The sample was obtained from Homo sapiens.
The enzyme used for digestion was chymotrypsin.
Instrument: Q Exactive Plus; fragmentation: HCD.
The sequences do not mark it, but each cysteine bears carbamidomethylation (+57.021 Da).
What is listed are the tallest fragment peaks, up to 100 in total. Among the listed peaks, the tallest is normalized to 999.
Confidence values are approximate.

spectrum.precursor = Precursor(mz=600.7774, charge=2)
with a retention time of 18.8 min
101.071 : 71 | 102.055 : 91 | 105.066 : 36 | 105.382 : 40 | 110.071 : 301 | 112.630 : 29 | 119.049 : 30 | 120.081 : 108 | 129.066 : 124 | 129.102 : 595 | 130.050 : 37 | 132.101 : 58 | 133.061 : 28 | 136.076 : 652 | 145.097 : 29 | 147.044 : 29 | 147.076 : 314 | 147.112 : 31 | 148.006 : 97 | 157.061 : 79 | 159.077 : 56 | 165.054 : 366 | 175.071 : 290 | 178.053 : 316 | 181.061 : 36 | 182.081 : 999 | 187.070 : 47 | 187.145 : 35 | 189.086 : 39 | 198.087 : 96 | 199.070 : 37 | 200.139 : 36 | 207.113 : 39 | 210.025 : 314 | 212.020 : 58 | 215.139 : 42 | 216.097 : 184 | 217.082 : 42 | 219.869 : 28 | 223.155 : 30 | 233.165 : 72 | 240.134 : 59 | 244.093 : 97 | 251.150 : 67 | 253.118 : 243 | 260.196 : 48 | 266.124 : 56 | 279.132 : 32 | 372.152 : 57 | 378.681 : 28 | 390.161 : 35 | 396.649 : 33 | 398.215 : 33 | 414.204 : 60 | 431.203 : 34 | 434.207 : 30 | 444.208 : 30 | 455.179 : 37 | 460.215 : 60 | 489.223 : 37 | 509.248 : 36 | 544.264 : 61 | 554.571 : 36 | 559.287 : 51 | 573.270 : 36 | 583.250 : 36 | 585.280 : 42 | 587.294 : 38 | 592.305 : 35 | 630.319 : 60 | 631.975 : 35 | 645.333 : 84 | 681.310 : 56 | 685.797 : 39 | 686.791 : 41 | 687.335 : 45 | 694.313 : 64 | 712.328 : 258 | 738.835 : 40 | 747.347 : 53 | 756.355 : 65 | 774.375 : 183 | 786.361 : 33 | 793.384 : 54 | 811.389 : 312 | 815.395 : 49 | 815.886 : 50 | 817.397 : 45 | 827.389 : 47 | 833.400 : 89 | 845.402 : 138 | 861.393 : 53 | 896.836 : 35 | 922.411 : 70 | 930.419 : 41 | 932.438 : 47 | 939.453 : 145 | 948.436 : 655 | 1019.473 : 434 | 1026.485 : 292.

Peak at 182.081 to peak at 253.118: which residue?
Difference 71.037, in line with alanine (A) (residue mass 71.037).

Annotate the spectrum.
y1 +Y	182.081
y2 +A	253.118
y4 +SD	455.179
y6 +RT	712.328
y7 +V	811.389
y8 +Q	939.453
y9 +S	1026.485
b2 +SS	175.071
b4 +SQ	390.161
b5 +V	489.223
b6 +R	645.333
b8 +TS	833.400
b9 +D	948.436
b10 +A	1019.473
y6-H2O	694.313
y7-H2O	793.384
b2-H2O	157.061
b3-H2O	244.093
b4-H2O	372.152
b8-H2O	815.395
b9-H2O	930.419
a2	147.076
DA-CO internal	159.077
DA internal	187.070
TS internal	189.086
SQ-H2O internal	198.087
SQ internal	216.097
RTSD internal	460.215
imm(Q)	101.071
imm(Y)	136.076

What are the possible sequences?
SSSQVRTSDAY, 99%